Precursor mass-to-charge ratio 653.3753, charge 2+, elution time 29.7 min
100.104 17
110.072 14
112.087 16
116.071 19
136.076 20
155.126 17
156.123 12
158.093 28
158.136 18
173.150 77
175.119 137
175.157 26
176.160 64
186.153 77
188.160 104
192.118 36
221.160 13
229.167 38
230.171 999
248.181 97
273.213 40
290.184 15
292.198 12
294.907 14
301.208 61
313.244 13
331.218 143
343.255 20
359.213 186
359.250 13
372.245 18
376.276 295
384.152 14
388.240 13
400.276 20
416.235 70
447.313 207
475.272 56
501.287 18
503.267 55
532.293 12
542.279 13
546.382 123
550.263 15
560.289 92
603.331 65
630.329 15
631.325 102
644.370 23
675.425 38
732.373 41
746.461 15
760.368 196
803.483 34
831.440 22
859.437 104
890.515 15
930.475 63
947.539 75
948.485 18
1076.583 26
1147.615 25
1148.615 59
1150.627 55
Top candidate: (tmt)-EGSGAEVAK(tmt)
Probability: 99%
PTMs: a TMT 6/10/11-plex tag on the N-terminus and a TMT 6/10/11-plex tag on K9; Formula: C50[13C]8H98N12[15N]2O19; Calculated monoisotopic mass: 1304.7342 Da; Precursor mass error: +1.4 ppm; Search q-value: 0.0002; Measured neutral mass: 1304.736 Da; Residues whose order the peaks leave open: none
Ions assigned: [(230.171, "tag ion"), (376.276, "y1"), (447.313, "y2"), (760.368, "b6"), (359.213, "b1"), (331.218, "a1"), (546.382, "y3"), (859.437, "b7"), (631.325, "b5"), (560.289, "b4"), (947.539, "y8"), (416.235, "b2"), (603.331, "a5"), (930.475, "b8"), (475.272, "a3"), (503.267, "b3"), (732.373, "a6"), (675.425, "y4"), (803.483, "y6"), (644.370, "parent-H2O²⁺"), (831.440, "a7"), (746.461, "y5"), (890.515, "y7"), (388.240, "a2"), (359.250, "y1-NH3"), (542.279, "b4-H2O"), (532.293, "a4")]

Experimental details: Origin (species): Emiliania huxleyi. Quantitative TMT proteomics of whole-cell Emiliania huxleyi proteome over a 24 hour light/dark cycle, and comparing calcifying C-cells with non-calcifying N-cells. The design samples time points across the diel cycle. enzyme=trypsin. Measured on Q Exactive HF (HCD).